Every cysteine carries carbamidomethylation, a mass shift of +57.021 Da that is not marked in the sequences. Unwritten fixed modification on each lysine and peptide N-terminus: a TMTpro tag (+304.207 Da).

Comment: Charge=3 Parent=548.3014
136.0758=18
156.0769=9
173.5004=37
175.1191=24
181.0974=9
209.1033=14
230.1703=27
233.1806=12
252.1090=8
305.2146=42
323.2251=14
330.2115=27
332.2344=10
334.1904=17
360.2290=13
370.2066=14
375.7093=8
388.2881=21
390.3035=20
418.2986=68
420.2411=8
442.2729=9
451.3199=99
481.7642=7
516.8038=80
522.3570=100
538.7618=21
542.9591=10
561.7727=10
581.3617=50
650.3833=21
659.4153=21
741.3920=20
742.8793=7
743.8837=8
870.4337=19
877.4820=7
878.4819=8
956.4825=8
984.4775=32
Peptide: LYCENHAK, probability 0.99
Precursor error: +1.8 ppm
Cleavages seen: 7 of 7
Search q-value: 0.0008
Peak annotations: 136.0758 = Y immonium | 209.1033 = HA internal | 252.1090 = NH internal | 305.2146 = tag ion | 330.2115 = y3^2+ | 390.3035 = a1 | 418.2986 = b1 | 451.3199 = y1 | 522.3570 = y2 | 581.3617 = b2 | 659.4153 = y3 | 741.3920 = b3 | 870.4337 = b4 | 956.4825 = a5 | 984.4775 = b5

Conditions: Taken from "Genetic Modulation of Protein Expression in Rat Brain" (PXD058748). The material is from Rattus norvegicus. Conditions of this sample: material: whole brain. The digestion used trypsin. MS2 spectra: HCD, acquired on Orbitrap Fusion.